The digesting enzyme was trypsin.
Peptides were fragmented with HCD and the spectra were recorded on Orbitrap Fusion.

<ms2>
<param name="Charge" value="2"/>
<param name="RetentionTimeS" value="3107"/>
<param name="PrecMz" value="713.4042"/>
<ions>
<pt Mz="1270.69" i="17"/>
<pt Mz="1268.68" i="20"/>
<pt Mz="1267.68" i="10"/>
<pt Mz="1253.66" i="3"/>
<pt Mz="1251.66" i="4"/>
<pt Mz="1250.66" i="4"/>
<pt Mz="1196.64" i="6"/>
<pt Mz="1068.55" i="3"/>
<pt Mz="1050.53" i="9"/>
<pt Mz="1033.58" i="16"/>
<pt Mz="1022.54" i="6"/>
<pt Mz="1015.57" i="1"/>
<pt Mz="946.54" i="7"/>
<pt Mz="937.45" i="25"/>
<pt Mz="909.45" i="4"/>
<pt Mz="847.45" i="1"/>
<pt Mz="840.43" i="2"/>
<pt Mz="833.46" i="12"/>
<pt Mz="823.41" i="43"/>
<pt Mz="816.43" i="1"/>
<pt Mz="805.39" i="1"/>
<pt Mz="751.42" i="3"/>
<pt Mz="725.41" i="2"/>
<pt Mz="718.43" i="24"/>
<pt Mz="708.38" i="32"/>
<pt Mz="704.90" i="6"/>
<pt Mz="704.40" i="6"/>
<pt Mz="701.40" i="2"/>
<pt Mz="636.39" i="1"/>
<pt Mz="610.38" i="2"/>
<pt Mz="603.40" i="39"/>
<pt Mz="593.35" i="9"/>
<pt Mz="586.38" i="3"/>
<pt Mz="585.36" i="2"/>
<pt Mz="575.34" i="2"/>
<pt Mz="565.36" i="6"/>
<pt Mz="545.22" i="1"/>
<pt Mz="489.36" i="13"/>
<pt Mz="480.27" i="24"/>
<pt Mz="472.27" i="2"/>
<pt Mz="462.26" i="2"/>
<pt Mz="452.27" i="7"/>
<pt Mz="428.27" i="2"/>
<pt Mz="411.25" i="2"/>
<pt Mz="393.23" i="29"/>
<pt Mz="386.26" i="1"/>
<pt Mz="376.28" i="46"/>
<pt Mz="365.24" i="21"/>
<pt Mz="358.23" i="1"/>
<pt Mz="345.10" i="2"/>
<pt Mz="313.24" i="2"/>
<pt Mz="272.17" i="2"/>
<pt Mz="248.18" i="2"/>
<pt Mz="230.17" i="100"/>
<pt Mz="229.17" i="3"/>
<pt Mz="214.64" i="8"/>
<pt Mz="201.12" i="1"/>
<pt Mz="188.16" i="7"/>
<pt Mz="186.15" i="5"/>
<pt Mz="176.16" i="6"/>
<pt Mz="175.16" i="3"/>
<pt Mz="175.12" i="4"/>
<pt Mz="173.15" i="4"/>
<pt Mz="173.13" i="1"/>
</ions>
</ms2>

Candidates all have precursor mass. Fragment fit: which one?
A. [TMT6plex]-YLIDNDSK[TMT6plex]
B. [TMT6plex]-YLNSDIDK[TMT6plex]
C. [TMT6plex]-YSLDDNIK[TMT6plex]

Answer: C, [TMT6plex]-YSLDDNIK[TMT6plex]. Matches among the b and y ions: 4 for A, 4 for B and 14 for C.

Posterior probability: 99%
Peak assignments: y1 = 376.28, y2 = 489.36, y3 = 603.40, y4 = 718.43, y5 = 833.46, y6 = 946.54, y7 = 1033.58, b1 = 393.23, b2 = 480.27, b3 = 593.35, b4 = 708.38, b5 = 823.41, b6 = 937.45, b7 = 1050.53, y3-17 = 586.38, y4-17 = 701.40, y5-17 = 816.43, y7-18 = 1015.57, b2-18 = 462.26, b3-18 = 575.34, b5-18 = 805.39, a1 = 365.24, a2 = 452.27, a3 = 565.36, a6 = 909.45, a7 = 1022.54, p-18^2 = 704.40, p-17^2 = 704.90, int SL-28 = 173.13, int SL = 201.12, int DDN = 345.10, cleaved tag = 230.17